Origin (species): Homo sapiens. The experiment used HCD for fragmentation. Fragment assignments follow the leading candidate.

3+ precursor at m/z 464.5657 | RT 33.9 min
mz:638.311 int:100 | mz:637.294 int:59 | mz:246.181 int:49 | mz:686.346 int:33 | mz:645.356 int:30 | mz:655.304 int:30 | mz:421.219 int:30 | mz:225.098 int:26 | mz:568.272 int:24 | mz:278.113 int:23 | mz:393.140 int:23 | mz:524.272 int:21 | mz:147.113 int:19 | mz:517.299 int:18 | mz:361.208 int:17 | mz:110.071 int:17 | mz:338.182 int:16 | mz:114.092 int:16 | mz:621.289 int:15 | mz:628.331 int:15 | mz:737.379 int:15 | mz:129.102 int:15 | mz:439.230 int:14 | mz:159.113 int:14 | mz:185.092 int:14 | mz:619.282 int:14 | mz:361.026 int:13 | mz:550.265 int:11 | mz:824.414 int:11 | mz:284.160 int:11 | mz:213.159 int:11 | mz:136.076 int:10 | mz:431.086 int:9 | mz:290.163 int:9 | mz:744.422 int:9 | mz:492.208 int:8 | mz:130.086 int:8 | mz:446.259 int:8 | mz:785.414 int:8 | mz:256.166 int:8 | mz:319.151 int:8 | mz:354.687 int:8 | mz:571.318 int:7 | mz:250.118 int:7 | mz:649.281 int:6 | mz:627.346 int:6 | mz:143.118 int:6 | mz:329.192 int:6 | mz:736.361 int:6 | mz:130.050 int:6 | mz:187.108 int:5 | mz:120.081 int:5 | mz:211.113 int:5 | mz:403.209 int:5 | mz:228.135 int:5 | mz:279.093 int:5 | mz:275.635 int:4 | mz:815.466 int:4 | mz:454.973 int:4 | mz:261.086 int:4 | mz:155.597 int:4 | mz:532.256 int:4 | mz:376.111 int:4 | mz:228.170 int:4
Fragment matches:
147.113: y1 +K
246.181: y2 +V
361.208: y3 +D
524.272: y4 +Y
638.311: y5 +N
737.379: y6 +V
824.414: y7 +S
225.098: b2 +HS
338.182: b3 +I
439.230: b4 +T
568.272: b5 +E
655.304: b6 +S
129.102: y1-H2O
130.086: y1-NH3
228.170: y2-H2O
621.289: y5-NH3
421.219: b4-H2O
211.113: b4-H2O(2+)
550.265: b5-H2O
275.635: b5-H2O(2+)
637.294: b6-H2O
319.151: b6-H2O(2+)
736.361: b7-H2O
159.113: int. SV-CO
187.108: int. SV
250.118: int. NY-CO
278.113: int. NY
393.140: int. NYD
492.208: int. VNYD
110.071: immonium H
136.076: immonium Y
Suggested sequence: HSITESVNYDVK [99%]
Mods: none | Chemical formula: C60H94N16O22 | Error: +1.7 ppm | Matched intensity: 66% | Protein: Nuclear pore complex protein Nup133 (NUP133, Q8WUM0) | Measured neutral mass: 1390.675 Da